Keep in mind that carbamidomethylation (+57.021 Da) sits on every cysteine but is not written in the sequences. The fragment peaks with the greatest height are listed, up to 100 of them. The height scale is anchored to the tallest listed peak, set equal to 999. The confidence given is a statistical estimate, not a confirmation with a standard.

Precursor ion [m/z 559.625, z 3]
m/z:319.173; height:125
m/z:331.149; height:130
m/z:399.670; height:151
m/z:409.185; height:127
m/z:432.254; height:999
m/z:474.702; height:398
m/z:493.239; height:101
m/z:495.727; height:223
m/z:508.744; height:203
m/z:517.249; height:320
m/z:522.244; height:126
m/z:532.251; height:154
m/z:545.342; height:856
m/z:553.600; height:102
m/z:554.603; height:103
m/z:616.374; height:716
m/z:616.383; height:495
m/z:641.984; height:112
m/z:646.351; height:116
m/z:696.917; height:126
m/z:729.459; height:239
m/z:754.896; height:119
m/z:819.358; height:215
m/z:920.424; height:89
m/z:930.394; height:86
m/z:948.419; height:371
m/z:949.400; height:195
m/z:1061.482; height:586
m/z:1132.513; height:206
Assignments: 432.254 [y4], 545.342 [y5], 616.374 [y6], 1061.482 [b9], 474.702 [b8(2+)], 948.419 [b8], 729.459 [y7], 819.358 [b7], 1132.513 [b10], 522.244 [b9-H2O(2+)], 319.173 [y3], 754.896 [y13(2+)], 930.394 [b8-H2O]
Suggested sequence: APYREDSELAILSGR
Certainty: 99%
Modifications: none; Molecular formula: C72H117N21O25; Calculated monoisotopic mass: 1675.8529 Da; Backbone bonds with an ion: 7 of 14; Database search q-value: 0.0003; Measured neutral mass: 1675.853 Da; Residues whose order the peaks leave open: A1-P2, Y3-S7, S13-R15

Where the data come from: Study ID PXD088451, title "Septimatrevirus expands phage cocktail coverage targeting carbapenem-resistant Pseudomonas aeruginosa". Peptides were produced with trypsin as the protease. MS instrument: timsTOF HT.